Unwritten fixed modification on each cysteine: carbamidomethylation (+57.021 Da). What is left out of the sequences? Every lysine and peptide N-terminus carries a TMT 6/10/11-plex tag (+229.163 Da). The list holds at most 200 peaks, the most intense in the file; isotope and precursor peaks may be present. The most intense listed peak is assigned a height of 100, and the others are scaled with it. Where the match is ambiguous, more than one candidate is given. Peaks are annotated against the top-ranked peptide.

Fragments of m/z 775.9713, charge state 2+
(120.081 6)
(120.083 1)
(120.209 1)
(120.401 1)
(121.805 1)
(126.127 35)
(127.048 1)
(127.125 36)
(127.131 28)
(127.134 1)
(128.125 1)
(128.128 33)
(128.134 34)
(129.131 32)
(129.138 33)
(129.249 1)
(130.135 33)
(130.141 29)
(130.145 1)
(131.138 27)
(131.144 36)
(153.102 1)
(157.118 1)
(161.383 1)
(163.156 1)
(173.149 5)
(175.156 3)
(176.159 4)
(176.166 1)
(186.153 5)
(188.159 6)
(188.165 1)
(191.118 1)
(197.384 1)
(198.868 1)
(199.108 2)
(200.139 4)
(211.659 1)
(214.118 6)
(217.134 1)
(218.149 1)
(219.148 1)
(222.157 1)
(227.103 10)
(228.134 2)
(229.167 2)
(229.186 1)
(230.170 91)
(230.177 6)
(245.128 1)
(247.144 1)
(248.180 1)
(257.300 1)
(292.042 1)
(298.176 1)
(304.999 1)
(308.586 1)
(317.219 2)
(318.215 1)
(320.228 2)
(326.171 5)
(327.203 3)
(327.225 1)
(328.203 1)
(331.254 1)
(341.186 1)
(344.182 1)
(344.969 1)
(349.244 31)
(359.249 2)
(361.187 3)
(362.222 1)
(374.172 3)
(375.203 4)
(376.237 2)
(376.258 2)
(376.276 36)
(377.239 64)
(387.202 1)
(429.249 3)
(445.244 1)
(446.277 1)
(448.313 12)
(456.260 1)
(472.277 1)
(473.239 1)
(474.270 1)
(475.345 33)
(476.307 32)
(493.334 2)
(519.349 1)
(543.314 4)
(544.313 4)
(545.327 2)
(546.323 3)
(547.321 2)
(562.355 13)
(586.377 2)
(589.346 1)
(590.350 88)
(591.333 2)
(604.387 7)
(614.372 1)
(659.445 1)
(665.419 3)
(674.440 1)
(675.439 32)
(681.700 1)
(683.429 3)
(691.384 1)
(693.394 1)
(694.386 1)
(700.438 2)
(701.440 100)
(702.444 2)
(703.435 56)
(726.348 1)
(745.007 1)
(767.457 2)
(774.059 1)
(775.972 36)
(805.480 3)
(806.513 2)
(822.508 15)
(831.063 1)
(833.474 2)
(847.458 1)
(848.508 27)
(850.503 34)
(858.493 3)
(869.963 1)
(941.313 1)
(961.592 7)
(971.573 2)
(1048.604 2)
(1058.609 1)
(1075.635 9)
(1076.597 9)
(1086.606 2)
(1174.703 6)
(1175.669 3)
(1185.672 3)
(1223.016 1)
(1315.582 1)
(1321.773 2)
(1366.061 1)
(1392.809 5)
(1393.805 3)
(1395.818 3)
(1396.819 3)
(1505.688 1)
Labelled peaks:
376.28	y1 +K
475.35	y2 +V
604.39	y3 +E
701.44	y4 +P
848.51	y5 +F
961.59	y6 +L
1075.64	y7 +N
1174.70	y8 +V
377.24	b1 +F
476.31	b2 +V
590.35	b3 +N
703.44	b4 +L
850.50	b5 +F
1076.60	b7 +PE
1175.67	b8 +V
359.25	y1-NH3
586.38	y3-H2O
683.43	y4-H2O
1058.61	y7-NH3
833.47	b5-NH3
349.24	a1
448.31	a2
562.36	a3
675.44	a4
822.51	a5
1048.60	a7
767.46	precursor-NH3 2+
775.97	precursor 2+
199.11	internal-PE-CO
200.14	internal-NL-CO
214.12	internal-VN
217.13	internal-FP-CO
227.10	internal-PE
228.13	internal-NL
245.13	internal-FP
326.17	internal-PEV
327.20	internal-VNL
374.17	internal-FPE
375.20	internal-NLF
473.24	internal-FPEV
474.27	internal-VNLF
120.08	immonium F
230.17	whole tag
126.13	reporter ion
127.13	reporter ion
127.13	reporter ion
127.13	reporter ion
128.13	reporter ion
128.13	reporter ion
128.13	reporter ion
129.13	reporter ion
129.14	reporter ion
130.14	reporter ion
130.14	reporter ion
130.15	reporter ion
131.14	reporter ion
131.14	reporter ion
328.20	internal-VNL isotope
702.44	y4 isotope
Sequences that fit:
1) FVNLFPEVK (99%)
Modified residues: only the fixed ones
Chemical formula: C70[13C]8H121N13[15N]2O17
Precursor error: +0.4 ppm
Source protein: AP-2 complex subunit alpha-2 (Ap2a2, P18484)
Position in protein: 547-555
Neutral mass: 1549.928 Da

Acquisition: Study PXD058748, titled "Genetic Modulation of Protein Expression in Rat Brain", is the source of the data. Sample source (organism): Rattus norvegicus. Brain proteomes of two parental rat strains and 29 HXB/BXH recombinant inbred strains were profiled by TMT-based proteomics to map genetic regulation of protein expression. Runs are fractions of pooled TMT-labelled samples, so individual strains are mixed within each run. The sample: material: whole brain. Cleavage enzyme: trypsin. The instrument in this experiment was Orbitrap Fusion; ions were fragmented by HCD.